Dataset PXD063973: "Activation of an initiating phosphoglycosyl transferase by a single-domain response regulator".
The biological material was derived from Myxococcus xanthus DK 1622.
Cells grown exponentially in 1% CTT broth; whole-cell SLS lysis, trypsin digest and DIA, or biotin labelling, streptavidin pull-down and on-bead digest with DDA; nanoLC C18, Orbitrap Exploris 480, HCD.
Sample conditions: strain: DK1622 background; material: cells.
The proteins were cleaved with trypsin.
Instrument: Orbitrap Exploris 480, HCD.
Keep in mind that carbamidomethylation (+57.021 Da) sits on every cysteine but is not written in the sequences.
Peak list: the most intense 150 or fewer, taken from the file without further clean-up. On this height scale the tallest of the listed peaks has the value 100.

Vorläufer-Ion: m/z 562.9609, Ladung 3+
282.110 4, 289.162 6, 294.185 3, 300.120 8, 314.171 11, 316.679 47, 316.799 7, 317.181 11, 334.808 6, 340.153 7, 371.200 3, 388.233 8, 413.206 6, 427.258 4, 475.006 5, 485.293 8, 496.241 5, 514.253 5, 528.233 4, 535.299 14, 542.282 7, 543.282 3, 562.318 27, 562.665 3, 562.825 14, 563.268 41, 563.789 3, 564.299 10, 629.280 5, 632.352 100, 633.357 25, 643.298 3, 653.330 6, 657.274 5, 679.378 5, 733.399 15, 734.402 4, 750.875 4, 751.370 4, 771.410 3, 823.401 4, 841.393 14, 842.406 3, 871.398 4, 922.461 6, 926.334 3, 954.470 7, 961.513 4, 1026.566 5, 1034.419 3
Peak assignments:
y2	289.162
y3	388.233
y4	535.299
y5	632.352
y5^2	316.679
y6	733.399
y8	961.513
b3	314.171
b4	427.258
b5	542.282
b8	841.393
b9	954.470
y3-NH3	371.200
int(DPS-H2O)	282.110
int(DPS)	300.120
int(LDPS)	413.206
int(PSDLT)	514.253
y5^2+i	317.181
b5+i	543.282
y5+i	633.357
y6+i	734.402
Peptide: AIELDPSDLTPFVNR (prob. 0.99)
Cleavages seen: 10 of 14 | Protein's organism: Myxococcus xanthus | Precursor neutral mass: 1685.861 Da | Order taken from the database: A1-E3, P6-S7, N14-R15